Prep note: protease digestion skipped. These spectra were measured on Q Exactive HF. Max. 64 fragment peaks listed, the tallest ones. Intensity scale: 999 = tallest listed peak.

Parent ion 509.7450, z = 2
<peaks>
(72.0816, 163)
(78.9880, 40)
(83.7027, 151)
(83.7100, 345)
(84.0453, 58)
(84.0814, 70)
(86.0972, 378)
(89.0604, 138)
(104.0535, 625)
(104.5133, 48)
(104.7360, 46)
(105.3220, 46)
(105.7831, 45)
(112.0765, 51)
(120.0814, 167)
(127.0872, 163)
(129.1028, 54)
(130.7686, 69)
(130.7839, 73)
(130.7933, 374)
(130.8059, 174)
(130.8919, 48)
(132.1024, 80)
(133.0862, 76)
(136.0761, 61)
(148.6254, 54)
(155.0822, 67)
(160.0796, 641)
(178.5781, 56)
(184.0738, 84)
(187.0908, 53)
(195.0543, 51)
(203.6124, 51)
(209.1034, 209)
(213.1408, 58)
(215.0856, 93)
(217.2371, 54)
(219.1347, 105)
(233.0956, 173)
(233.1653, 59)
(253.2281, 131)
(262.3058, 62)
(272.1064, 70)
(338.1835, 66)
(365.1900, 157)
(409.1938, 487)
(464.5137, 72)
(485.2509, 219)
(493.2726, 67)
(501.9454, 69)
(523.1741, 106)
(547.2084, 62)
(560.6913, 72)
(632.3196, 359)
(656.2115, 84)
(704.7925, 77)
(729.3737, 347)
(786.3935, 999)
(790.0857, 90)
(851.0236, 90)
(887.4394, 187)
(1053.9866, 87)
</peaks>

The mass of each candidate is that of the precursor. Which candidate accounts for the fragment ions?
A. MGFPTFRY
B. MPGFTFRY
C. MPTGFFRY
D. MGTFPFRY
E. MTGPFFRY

E. Ion matches (b and y): 3 for A, 3 for B, 4 for C, 5 for D and 8 for E.

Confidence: 99%
Fragment assignments:
m/z 338.18: y2
m/z 485.25: y3
m/z 632.32: y4
m/z 729.37: y5
m/z 365.19: y5²⁺
m/z 786.39: y6
m/z 887.44: y7
m/z 233.10: b2
m/z 215.09: b2-H2O
m/z 272.11: b3-H2O
m/z 104.05: imm. M
m/z 120.08: imm. F
m/z 136.08: imm. Y